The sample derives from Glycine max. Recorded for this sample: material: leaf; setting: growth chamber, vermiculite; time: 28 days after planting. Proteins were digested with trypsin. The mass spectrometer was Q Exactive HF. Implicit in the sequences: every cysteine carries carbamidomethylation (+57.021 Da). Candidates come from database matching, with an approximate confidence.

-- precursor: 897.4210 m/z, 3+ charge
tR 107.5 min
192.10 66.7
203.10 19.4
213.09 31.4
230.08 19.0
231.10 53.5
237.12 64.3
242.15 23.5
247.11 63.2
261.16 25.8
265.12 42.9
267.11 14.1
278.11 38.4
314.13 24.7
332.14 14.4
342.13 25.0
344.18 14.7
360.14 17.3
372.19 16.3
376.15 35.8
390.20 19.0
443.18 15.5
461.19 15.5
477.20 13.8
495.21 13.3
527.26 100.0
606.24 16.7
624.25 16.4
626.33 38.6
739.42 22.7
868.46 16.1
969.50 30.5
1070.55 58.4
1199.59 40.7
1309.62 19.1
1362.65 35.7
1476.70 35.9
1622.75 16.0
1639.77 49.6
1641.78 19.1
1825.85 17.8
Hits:
* YTETEIQSVYNYETTELVHENK: secure, 99%
Mods: none
Chemical formula: C118H176N28O44
Calculated monoisotopic mass: 2689.2395 Da
Error: +0.6 ppm
Explained intensity: 87%
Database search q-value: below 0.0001
Neutral mass: 2689.241 Da
Stretches of unproven order: Y1-T2, E3-T4, I6-Q7, S8-V9, N21-K22
Identified fragments: int TT 203.10, int TE-H2O 213.09, int TE 231.10, a2 237.12, int IQ 242.15, b2-H2O 247.11, y2 261.16, b2 265.12, int HE 267.11, int YN 278.11, int TET-H2O 314.13, int TET 332.14, int ETE-H2O 342.13, int ETE 360.14, y3-H2O 372.19, b3-H2O 376.15, y3 390.20, int TETE 461.19, b4-H2O 477.20, b4 495.21, y4 527.26, b5-H2O 606.24, b5 624.25, y5 626.33, y6 739.42, y7 868.46, y8 969.50, y9 1070.55, y10 1199.59, y11 1362.65, y12 1476.70, y13-NH3 1622.75, y13 1639.77, y15 1825.85